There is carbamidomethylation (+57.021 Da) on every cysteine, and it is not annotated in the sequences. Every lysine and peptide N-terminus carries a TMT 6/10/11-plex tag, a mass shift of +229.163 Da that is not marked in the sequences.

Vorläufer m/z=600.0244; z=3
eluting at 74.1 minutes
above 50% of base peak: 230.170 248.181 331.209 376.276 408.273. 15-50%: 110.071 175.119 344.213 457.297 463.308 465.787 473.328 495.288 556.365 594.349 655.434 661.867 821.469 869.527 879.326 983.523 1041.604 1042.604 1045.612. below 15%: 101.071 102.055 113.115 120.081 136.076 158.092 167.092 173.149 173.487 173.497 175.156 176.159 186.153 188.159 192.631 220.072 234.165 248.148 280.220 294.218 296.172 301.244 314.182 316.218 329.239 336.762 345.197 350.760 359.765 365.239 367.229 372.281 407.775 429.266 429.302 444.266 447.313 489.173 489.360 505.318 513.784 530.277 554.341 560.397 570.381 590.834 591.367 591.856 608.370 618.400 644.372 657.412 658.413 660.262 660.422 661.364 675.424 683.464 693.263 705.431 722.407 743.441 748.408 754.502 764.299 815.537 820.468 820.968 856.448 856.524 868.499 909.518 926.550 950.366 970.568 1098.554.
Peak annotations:
102.055: imm E
136.076: imm Y
230.170: tag ion
294.218: b1(2+)
344.213: y4-H2O(2+)
350.760: b2(2+)
376.276: y1
408.273: b3(2+)
465.787: b4(2+)
505.318: y2
590.834: b6(2+)
594.349: precursor-NH3(3+)
618.400: y3
705.431: y4
815.537: b3
868.499: y5
983.523: y6
1098.554: y7
Suggested sequence: KLN[Deamidated]DYSIEK (confidence 0.99)
Mods: deamidation on N3
Chemical formula: C73[13C]12H139N14[15N]3O24
Precursor neutral mass: 1797.051 Da
Residues whose order the peaks leave open: none

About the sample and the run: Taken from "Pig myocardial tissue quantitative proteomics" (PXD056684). The biological source of the sample is Sus scrofa domesticus. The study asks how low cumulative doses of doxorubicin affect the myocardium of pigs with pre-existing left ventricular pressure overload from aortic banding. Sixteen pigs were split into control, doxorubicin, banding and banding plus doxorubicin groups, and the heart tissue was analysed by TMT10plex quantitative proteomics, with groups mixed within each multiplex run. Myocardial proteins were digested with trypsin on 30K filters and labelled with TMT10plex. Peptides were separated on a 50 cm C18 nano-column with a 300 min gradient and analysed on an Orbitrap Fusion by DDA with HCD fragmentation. Sample details: strain: Large White; material: myocardial tissue. Cleaved with trypsin. Measured on Orbitrap Fusion (HCD).